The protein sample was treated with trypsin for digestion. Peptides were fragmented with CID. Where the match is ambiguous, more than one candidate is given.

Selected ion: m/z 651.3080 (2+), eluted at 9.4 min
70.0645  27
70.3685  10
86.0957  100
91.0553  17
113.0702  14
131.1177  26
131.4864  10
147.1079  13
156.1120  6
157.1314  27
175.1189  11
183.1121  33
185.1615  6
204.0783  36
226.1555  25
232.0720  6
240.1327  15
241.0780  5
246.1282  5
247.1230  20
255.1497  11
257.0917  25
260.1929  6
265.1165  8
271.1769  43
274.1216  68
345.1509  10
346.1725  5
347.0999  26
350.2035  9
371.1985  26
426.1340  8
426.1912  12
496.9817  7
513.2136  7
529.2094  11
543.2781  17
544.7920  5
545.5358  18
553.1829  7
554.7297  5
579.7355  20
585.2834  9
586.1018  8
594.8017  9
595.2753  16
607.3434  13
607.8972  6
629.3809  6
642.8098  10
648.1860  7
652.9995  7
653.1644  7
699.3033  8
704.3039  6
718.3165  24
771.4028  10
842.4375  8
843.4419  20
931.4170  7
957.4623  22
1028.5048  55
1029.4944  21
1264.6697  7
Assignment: LC[Carbamidomethyl]ADASVVN[Deamidated]SHK
Conf.: uncertain
Not ruled out: -
Measured neutral mass: 1300.601 Da
Fragment ions: 86.10: imm(L/I), 246.13: a2, 274.12: b2, 347.10: int. C[Carbamidomethyl]AD, 371.20: y3, 513.21: b5-H2O, 699.30: b7-H2O, 771.40: y7, 842.44: y8, 931.42: b9, 957.46: y9, 1028.50: y10